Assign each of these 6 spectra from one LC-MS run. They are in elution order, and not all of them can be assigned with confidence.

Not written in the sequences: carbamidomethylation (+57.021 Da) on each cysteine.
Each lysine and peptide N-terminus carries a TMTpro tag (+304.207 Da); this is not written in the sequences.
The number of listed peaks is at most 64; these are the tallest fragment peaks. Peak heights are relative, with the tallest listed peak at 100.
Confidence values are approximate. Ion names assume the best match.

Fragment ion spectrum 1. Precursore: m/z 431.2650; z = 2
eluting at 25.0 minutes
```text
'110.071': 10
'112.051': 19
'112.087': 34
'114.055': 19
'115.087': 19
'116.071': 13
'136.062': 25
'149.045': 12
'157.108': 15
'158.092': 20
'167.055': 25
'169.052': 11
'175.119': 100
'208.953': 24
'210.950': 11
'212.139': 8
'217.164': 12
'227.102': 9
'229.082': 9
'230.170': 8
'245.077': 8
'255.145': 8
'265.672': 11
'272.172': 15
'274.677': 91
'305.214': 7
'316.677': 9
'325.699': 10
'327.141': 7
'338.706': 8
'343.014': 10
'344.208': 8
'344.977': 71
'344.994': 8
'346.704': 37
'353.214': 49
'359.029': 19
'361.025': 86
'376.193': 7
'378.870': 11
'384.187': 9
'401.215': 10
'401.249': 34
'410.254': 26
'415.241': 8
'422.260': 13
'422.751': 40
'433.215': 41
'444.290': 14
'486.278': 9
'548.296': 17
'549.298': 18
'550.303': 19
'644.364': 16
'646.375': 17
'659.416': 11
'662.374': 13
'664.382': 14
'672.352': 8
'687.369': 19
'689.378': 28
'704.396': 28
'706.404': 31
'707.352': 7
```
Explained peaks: none made
Likeliest peptide: no reliable match

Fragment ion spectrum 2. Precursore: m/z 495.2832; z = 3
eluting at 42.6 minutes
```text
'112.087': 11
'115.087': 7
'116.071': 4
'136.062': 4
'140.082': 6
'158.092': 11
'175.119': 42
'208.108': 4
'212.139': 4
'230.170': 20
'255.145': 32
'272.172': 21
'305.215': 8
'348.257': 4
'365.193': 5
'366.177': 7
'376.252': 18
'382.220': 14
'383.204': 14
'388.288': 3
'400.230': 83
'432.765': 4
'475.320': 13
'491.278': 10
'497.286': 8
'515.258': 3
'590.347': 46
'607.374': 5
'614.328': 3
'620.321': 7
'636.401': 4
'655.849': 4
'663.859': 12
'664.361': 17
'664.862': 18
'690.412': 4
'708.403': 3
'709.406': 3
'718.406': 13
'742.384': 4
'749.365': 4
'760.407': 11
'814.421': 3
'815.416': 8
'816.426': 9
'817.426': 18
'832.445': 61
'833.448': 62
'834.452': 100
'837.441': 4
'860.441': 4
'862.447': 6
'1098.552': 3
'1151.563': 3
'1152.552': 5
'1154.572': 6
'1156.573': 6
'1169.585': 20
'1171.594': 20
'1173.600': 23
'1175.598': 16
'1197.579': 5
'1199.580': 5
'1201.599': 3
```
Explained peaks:
* 112.087 = Imm-R-NH3
* 158.092 = y1-NH3
* 175.119 = y1
* 305.215 = intact tag
* 348.257 = a1
* 376.252 = b1
* 432.765 = y4++
* 491.278 = b2
* 497.286 = y5++
* 620.321 = b3
* 749.365 = b4
Likeliest peptide: ADEEQKR (moderate, 70%); or other (very weak, 30%)

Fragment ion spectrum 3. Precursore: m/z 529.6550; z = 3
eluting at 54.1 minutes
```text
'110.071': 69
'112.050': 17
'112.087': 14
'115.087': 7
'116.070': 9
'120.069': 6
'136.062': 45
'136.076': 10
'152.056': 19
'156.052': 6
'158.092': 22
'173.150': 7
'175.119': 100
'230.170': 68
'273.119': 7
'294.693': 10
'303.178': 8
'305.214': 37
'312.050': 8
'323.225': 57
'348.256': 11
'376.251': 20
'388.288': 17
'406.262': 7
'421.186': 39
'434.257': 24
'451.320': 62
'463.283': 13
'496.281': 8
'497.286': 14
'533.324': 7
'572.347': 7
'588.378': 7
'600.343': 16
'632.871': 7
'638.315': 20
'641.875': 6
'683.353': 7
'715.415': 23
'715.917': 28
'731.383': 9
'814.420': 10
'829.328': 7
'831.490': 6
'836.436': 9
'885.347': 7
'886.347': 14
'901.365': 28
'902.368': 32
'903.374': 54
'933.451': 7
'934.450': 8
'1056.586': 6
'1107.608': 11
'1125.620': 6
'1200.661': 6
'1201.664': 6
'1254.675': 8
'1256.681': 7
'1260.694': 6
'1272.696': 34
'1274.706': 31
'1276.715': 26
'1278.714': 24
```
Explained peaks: none made
Likeliest peptide: unidentified

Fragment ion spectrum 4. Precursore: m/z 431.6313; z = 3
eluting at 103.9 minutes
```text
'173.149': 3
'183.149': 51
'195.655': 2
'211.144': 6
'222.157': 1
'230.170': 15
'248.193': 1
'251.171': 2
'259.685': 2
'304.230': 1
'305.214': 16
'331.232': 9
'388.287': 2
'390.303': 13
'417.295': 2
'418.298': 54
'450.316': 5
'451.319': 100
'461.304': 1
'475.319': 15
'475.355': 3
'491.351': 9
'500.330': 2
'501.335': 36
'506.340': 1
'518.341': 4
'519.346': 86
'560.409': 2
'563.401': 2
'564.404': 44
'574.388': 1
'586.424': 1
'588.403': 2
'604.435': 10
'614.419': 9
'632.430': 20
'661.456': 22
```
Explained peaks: none made
Likeliest peptide: unknown

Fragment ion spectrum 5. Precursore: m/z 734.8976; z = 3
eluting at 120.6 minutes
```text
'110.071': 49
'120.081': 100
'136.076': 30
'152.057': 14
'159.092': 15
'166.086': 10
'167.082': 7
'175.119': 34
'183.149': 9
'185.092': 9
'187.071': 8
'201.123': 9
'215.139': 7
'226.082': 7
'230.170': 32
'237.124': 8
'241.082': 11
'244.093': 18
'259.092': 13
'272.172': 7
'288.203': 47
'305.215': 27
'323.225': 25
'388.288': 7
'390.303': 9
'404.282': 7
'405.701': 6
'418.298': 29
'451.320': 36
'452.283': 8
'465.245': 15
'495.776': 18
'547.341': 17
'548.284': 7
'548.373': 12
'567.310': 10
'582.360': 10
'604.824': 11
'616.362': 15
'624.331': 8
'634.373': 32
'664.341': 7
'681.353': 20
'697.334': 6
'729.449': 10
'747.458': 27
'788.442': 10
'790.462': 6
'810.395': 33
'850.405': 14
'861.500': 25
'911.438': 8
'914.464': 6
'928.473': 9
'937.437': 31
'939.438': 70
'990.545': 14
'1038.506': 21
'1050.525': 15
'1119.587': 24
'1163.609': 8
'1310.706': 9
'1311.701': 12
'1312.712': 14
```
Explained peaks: none made
Likeliest peptide: unassigned

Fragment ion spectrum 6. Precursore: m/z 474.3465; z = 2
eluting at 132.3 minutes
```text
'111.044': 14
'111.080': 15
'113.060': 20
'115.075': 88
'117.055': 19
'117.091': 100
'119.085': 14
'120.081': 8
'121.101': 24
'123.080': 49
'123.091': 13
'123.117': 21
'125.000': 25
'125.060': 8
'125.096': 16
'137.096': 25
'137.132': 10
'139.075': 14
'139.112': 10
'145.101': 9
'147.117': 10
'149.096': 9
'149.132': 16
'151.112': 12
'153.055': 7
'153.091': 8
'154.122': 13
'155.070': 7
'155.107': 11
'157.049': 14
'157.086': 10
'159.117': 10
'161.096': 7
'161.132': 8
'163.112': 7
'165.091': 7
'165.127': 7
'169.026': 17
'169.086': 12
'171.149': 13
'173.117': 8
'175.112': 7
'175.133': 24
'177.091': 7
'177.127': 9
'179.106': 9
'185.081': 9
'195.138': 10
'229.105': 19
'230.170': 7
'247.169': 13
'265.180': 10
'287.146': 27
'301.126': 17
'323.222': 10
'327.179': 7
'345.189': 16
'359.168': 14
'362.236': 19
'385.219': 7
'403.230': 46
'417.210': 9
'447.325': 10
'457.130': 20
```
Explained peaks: none made
Likeliest peptide: not identified

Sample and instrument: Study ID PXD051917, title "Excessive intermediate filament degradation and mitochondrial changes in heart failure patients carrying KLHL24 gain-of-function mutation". The origin of the sample is Homo sapiens. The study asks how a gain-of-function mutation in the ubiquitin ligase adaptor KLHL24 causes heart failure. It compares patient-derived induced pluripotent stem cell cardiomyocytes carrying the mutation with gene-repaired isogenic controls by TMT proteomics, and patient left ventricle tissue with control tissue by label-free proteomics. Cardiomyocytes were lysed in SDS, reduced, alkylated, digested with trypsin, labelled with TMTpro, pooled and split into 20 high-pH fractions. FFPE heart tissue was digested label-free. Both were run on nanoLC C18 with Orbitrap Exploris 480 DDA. Digestion: trypsin. Fragmentation was carried out by HCD, with Orbitrap Exploris 480 as the instrument.